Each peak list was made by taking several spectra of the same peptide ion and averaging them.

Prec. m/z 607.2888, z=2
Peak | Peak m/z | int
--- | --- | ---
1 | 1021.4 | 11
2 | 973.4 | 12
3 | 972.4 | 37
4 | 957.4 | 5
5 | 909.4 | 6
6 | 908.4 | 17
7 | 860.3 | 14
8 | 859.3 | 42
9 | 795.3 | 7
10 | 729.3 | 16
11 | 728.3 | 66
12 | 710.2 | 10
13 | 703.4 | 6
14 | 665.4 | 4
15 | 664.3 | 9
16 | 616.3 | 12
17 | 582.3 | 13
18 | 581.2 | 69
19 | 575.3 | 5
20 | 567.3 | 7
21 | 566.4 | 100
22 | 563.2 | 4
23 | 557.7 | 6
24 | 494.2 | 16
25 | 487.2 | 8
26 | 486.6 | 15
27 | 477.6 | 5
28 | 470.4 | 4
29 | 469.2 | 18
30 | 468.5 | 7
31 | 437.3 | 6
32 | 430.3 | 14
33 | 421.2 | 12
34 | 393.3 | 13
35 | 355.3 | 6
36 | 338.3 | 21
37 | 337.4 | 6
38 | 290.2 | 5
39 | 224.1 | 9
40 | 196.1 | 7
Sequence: QLLMM[Oxidation]SGFDR, probability 99%
Formula: C51H84N14O16S2
Source protein: Aspartate--tRNA ligase (aspS, P21889)
Position in protein: 199-208
Protein's organism: Escherichia coli
Stretches of unproven order: Q1-L2, D9-R10
Peak identities:
- b2-H2O, 224.1
- y2, 290.2
- b3-NH3, 338.3
- b3, 355.3
- y7-H2O++, 421.2
- y7++, 430.3
- y3, 437.3
- b4-NH3, 469.2
- b4-NH3 M+1, 470.4
- y8++, 486.6
- y4, 494.2
- y5-H2O, 563.2
- y5, 581.2
- y5 M+1, 582.3
- b5-NH3, 616.3
- b6-NH3, 703.4
- y6-H2O, 710.2
- y6, 728.3
- y6 M+1, 729.3
- y7, 859.3
- y7 M+1, 860.3
- y8, 972.4
- y8 M+1, 973.4
- b9-H2O, 1021.4

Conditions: The origin of the sample is Escherichia coli. Fragmentation used: CID. Expect fragment mass errors of up to 0.5 m/z.